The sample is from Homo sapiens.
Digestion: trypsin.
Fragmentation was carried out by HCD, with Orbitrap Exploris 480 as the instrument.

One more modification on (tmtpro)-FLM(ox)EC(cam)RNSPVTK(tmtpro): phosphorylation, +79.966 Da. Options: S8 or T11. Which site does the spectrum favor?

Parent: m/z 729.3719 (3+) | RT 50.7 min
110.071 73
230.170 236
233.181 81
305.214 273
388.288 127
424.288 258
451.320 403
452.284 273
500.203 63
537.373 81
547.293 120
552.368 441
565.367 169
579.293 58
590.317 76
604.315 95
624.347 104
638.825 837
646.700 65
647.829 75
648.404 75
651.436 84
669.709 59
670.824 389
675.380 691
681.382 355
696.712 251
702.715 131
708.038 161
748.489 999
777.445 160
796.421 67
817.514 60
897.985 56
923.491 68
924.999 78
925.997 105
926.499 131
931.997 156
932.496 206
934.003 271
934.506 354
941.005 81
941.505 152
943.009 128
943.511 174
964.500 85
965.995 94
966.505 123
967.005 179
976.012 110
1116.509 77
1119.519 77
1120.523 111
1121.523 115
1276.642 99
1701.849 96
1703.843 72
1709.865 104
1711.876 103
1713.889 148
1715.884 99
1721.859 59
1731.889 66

S8, not T11, is consistent with y2 at 552.368, y3 at 651.436 and y4 at 748.489. Modified at S8: (tmtpro)-FLM(ox)EC(cam)RNS(ph)PVTK(tmtpro).

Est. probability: 0.99
Ions assigned:
m/z 305.214: intact tag
m/z 424.288: a1
m/z 451.320: y1
m/z 452.284: b1
m/z 537.373: a2
m/z 552.368: y2
m/z 565.367: b2
m/z 579.293: b6++
m/z 624.347: y8-H3PO4++
m/z 648.404: b3-CH4SO
m/z 651.436: y3
m/z 670.824: b8-H3PO4++
m/z 696.712: prec-H3PO4+++
m/z 708.038: prec-CH4SO+++
m/z 748.489: y4
m/z 777.445: b4-CH4SO
m/z 817.514: y5-H3PO4